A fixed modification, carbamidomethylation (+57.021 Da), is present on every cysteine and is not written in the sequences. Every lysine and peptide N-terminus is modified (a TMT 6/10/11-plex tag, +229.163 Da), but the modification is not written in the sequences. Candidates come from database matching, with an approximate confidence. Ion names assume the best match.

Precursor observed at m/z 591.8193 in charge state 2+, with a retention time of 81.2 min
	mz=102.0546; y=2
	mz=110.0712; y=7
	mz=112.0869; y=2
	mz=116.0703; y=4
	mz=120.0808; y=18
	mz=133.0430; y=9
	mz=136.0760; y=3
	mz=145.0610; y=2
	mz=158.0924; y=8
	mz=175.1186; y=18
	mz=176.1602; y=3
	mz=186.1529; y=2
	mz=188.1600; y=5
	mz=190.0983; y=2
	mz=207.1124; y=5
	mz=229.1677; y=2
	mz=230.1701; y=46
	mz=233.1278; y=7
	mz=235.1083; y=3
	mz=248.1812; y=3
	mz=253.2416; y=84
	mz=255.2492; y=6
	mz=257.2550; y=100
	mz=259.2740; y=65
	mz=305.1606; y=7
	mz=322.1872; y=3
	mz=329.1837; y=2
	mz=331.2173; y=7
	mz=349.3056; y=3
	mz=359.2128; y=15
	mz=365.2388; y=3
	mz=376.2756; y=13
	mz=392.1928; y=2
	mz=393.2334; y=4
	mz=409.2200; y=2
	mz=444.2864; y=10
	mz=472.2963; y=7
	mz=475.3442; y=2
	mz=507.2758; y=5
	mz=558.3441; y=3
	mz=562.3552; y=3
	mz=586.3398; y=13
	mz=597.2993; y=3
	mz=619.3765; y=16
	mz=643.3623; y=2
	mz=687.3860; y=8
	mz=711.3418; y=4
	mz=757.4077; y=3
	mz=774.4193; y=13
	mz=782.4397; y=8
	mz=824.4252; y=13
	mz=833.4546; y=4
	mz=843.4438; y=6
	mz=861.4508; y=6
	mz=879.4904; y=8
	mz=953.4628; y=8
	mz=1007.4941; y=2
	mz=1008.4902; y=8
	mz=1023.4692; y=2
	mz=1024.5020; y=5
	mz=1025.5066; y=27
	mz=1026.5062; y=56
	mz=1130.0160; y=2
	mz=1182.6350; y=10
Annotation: 175.1186 y1 +R, 322.1872 y2 +F, 409.2200 y3 +S, 597.2993 y5 +TS, 711.3418 y6 +N, 824.4252 y7 +L, 359.2128 b1 +E, 472.2963 b2 +L, 586.3398 b3 +N, 687.3860 b4 +T, 774.4193 b5 +S, 861.4508 b6 +S, 158.0924 y1-17, 305.1606 y2-17, 392.1928 y3-17, 843.4438 b6-18, 331.2173 a1, 558.3441 a3, 833.4546 a6, 1182.6350 precursor, 329.1837 int(LNT), 102.0546 immonium E, 112.0869 immonium R-17, 120.0808 immonium F, 230.1701 intact tag
Best hit: ELNTSSFR 99%
Mods: only the fixed ones
Elemental formula: C48[13C]4H84N13[15N]O17
Calculated monoisotopic mass: 1181.6243 Da
Backbone bonds with an ion: 7 of 7
Organism: Mytilus galloprovincialis
Precursor neutral mass: 1181.624 Da
Order taken from the database: none

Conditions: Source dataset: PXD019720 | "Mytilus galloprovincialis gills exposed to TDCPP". Origin (species): Mytilus galloprovincialis. Experimental condition: run type: fraction series; material: gills; mixed conditions: control, solvent control (acetone) and TDCPP 10 µg/L at 7 and 28 days; extract: high pH reversed-phase peptide fraction; fraction: fraction 4. Proteolytic enzyme: trypsin. Acquisition instrument: LTQ Orbitrap Elite.